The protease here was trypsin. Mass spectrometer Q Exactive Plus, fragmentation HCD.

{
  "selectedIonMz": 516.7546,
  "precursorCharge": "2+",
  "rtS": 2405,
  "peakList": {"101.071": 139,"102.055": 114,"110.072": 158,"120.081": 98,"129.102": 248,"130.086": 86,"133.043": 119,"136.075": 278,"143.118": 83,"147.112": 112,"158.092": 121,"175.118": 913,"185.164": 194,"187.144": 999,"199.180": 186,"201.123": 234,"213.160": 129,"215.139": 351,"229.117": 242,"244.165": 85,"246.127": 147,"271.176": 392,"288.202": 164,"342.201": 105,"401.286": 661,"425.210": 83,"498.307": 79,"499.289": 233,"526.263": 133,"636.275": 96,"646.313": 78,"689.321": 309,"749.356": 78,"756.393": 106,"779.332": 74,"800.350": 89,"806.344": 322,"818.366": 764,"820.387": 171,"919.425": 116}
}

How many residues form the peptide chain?
Residues: 8.

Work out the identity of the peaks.
187.144 -> a2+ | 175.118 -> y1+ | 818.366 -> y6+ | 215.139 -> b2+ | 689.321 -> y5+ | 136.075 -> Y immonium | 526.263 -> y4+ | 158.092 -> y1-NH3+ | 102.055 -> E immonium | 800.350 -> y6-H2O+ | 425.210 -> y3+

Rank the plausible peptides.
1. TLEYTYSR | 0.99